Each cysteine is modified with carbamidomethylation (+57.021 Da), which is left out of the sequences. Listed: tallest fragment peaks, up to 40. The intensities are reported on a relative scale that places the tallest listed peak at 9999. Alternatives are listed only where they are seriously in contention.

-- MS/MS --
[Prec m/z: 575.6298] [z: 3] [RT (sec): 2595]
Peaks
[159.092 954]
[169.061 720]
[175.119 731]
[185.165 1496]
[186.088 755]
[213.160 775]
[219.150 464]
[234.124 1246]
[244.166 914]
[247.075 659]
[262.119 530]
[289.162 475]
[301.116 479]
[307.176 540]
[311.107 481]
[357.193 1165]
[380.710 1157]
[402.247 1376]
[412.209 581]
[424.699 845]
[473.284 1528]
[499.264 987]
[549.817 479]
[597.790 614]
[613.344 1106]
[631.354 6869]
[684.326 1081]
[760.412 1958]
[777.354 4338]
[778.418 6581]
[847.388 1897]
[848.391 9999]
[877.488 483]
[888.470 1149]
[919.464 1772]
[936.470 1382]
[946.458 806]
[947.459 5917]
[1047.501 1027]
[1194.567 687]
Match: NRLDYDAVFGTALNR (very high, 99%)
PTMs: none | Chemical formula: C75H117N23O24 | Theoretical neutral mass: 1723.8642 Da | Bonds covered: 9 of 14 | Precursor neutral mass: 1723.868 Da | Order not shown by the fragments: N1-D4, Y5-D6, G10-T11
What each peak is:
* 175.12 = y(1)+
* 289.16 = y(2)+
* 307.18 = y(6)-H2O++
* 380.71 = y(7)-H2O++
* 402.25 = y(3)+
* 424.70 = b(7)++
* 473.28 = y(4)+
* 499.26 = b(4)+
* 613.34 = y(6)-H2O+
* 631.35 = y(6)+
* 760.41 = y(7)-H2O+
* 777.35 = b(6)+
* 778.42 = y(7)+
* 848.39 = b(7)+
* 877.49 = y(8)+
* 919.46 = a(8)+
* 947.46 = b(8)+

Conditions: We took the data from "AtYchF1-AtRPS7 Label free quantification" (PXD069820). The sample analysed here came from Arabidopsis thaliana. Proteolytic enzyme: trypsin. Precursors were fragmented using HCD; instrument: Orbitrap Fusion Lumos.